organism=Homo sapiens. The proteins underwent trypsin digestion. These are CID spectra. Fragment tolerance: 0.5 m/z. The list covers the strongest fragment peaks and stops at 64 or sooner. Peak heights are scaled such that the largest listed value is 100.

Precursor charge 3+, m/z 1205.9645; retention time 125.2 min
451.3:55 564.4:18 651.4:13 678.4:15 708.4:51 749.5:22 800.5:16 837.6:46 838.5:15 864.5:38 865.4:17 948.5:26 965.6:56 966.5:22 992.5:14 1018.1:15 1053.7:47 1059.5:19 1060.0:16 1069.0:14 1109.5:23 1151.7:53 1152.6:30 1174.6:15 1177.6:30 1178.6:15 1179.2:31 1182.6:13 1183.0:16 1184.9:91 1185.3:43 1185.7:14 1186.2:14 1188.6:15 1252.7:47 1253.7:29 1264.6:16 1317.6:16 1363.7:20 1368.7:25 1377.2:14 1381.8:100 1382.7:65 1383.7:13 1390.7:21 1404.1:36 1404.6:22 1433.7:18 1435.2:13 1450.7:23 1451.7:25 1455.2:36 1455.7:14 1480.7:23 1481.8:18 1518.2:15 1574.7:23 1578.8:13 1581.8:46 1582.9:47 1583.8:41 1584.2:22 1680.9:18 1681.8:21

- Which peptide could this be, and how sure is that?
  1) M(ox)LLADQGQSWK(tmtpro)EEVVTVETWQEGSLK(tmtpro) 95%

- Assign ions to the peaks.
  451.3 is y1, 564.4 is y2, 651.4 is y3, 708.4 is y4, 837.6 is y5, 965.6 is y6, 1151.7 is y7, 1252.7 is y8, 1381.8 is y9, 1480.7 is y10, 1581.8 is y11, 1680.9 is y12, 1578.8 is b11, 1018.1 is b15^2+, 1069.0 is b16^2+, 1183.0 is b18^2+, 1390.7 is b21^2+, 1455.2 is b22^2+, 948.5 is y6-NH3, 1059.5 is b16-H2O^2+, 1317.6 is b20-NH3^2+ or b20-H2O^2+, 838.5 is y5 isotope, 966.5 is y6 isotope, 1152.6 is y7 isotope, 1253.7 is y8 isotope, 1382.7 is y9 isotope, 1481.8 is y10 isotope, 1582.9 is y11 isotope, 1681.8 is y12 isotope

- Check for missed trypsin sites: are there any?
  Uncut after K11; total 1.

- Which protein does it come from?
  Glutathione S-transferase P (GSTP1, P09211), residues 20 to 45.